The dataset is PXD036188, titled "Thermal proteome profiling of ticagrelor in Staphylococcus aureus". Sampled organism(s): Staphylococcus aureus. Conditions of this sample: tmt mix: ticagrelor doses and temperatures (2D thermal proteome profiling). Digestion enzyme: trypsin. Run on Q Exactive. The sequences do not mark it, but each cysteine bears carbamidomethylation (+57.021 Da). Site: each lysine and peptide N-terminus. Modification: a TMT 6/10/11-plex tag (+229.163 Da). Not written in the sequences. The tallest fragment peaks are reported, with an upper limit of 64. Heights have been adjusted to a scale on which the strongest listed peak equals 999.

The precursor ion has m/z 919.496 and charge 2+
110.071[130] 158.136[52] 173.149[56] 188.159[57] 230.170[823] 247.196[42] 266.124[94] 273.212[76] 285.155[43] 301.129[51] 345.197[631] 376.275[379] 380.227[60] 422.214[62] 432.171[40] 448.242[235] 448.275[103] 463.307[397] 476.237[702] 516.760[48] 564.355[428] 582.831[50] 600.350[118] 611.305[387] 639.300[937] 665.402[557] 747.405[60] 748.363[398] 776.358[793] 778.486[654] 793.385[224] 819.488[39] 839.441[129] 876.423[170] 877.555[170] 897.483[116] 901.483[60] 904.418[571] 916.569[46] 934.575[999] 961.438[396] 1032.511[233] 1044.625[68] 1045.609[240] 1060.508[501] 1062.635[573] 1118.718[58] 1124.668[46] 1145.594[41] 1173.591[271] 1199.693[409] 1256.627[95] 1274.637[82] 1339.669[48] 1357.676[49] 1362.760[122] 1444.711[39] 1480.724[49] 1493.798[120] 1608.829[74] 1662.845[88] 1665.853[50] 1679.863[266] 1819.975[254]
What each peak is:
376.275  y1 +K
463.307  y2 +S
564.355  y3 +T
665.402  y4 +T
778.486  y5 +L
877.555  y6 +V
934.575  y7 +G
1062.635  y8 +Q
1199.693  y9 +H
600.350  y9^2
1362.760  y10 +Y
1493.798  y11 +M
747.405  y11^2
345.197  b1 +D
476.237  b2 +M
639.300  b3 +Y
776.358  b4 +H
904.418  b5 +Q
961.438  b6 +G
1060.508  b7 +V
1173.591  b8 +L
1274.637  b9 +T
916.569  y7-18
1044.625  y8-18
1045.609  y8-17
1256.627  b9-18
1357.676  b10-18
1444.711  b11-18
448.242  a2
611.305  a3
748.363  a4
876.423  a5
1032.511  a7
1145.594  a8
266.124  int. HQ
285.155  int. QGV
301.129  int. YH
422.214  int. HQGV
432.171  int. MYH
110.071  Imm-H
230.170  cleaved tag
Shortlist:
1. DMYHQGVLTTSK [99%]
Chemical formula: C75[13C]8H134N18[15N]2O24S
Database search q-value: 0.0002
Measured neutral mass: 1836.977 Da
Residues whose order the peaks leave open: none